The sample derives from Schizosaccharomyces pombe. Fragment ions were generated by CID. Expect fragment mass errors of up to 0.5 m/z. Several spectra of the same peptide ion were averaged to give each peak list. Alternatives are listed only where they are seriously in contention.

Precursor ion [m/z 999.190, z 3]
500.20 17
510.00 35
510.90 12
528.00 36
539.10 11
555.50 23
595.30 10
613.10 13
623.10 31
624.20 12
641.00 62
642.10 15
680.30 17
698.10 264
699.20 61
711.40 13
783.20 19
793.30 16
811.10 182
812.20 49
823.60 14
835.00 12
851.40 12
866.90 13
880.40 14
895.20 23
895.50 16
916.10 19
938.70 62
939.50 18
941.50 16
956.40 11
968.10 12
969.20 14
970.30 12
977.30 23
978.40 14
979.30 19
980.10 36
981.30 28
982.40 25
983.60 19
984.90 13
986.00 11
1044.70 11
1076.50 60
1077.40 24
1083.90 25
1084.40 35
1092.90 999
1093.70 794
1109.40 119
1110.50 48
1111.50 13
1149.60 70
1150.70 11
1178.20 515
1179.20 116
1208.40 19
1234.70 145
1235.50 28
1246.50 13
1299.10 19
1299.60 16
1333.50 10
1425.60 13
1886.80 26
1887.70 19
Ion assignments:
1109.40  y11
938.70  y18++
1092.90  y21++
1149.60  y22++
1178.20  y23++
1234.70  y24++
528.00  b5
641.00  b6
698.10  b7
811.10  b8
1886.80  b18
1083.90  y21-H2O++
510.00  b5-H2O
623.10  b6-H2O
510.90  b5-H2O iso1
624.20  b6-H2O iso1
642.10  b6 iso1
699.20  b7 iso1
812.20  b8 iso1
1110.50  y11 iso1
1887.70  b18 iso1
Candidates:
* Q[Gln->pyro-Glu]SLSEIGIPVLSNDTHIVPAMVGDAHLAK	99%
Elemental formula: C132H215N35O42S
Cleavages seen: 6 of 28
From protein: 5-aminolevulinate synthase, mitochondrial (hem1, O14092)
Location: 443-471